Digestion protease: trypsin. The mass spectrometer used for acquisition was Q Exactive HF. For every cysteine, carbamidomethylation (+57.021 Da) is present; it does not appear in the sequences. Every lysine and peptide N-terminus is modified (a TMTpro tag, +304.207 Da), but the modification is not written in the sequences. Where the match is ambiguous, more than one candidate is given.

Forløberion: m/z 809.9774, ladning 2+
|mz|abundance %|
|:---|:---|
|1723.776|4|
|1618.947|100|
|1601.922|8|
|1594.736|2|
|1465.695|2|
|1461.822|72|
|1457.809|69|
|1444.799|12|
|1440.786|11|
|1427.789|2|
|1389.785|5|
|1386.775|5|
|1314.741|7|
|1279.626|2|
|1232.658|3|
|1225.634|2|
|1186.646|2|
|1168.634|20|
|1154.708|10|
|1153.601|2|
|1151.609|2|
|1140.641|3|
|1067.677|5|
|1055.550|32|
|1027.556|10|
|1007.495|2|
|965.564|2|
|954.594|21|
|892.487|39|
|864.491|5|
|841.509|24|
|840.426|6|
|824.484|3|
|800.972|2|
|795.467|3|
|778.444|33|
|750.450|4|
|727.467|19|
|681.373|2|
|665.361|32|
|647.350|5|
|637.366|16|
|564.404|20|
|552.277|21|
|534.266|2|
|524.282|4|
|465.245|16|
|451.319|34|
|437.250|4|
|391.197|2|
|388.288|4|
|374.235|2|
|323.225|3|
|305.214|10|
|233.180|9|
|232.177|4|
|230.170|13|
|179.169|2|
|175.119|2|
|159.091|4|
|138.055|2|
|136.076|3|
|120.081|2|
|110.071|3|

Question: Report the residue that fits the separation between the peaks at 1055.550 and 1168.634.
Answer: The step is 113.084; leucine or isoleucine (L/I) has residue mass 113.084 and matches it.

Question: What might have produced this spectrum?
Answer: CSILNYLK
Chance of being right: 99%

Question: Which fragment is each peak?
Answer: 136.076 = imm(Y) | 305.214 = intact tag | 391.197 = LNY internal | 437.250 = a(1) | 451.319 = y(1) | 465.245 = b(1) | 524.282 = a(2) | 534.266 = b(2)-H2O | 552.277 = b(2) | 564.404 = y(2) | 637.366 = a(3) | 647.350 = b(3)-H2O | 665.361 = b(3) | 727.467 = y(3) | 750.450 = a(4) | 778.444 = b(4) | 800.972 = parent-H2O 2+ | 824.484 = y(4)-NH3 | 841.509 = y(4) | 864.491 = a(5) | 892.487 = b(5) | 954.594 = y(5) | 1027.556 = a(6) | 1055.550 = b(6) | 1067.677 = y(6) | 1140.641 = a(7) | 1151.609 = b(7)-NH3 | 1154.708 = y(7) | 1168.634 = b(7) | 1618.947 = parent